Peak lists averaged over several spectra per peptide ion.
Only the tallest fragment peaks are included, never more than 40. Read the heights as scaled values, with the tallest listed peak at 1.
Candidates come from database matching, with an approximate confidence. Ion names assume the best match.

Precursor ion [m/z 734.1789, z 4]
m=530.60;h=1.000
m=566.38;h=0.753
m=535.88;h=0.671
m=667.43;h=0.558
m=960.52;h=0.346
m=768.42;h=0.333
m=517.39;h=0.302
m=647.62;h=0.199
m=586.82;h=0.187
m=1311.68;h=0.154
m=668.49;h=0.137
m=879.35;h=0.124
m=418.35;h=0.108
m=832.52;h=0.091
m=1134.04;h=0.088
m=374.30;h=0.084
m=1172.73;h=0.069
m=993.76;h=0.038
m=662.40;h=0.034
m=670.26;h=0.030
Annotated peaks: y2+ = 566.38, y3+ = 667.43, y4+ = 768.42, b1+ = 418.35, b2+ = 517.39, b4+ = 832.52, b5+ = 960.52, b6++ = 530.60, b7+ = 1172.73, b7++ = 586.82, b14++ = 1134.04, y9-H2O+ = 1311.68, y3+ M+1 = 668.49
First choice: (itraq8)-LVWEQVLK(itraq8)PLYGMTTDK(itraq8)
Chance of being right: 99%
Modified residues: an iTRAQ 8-plex tag on the N-terminus, an iTRAQ 8-plex tag on K8 and an iTRAQ 8-plex tag on K17
Molecular formula: C115[13C]21H221N30[15N]3O35S
Share of listed intensity explained: 78%
Bond coverage: 9 of 16

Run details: The material is from Arabidopsis thaliana. Peptide fragmentation: CID. Fragment m/z values are accurate only to about 0.5.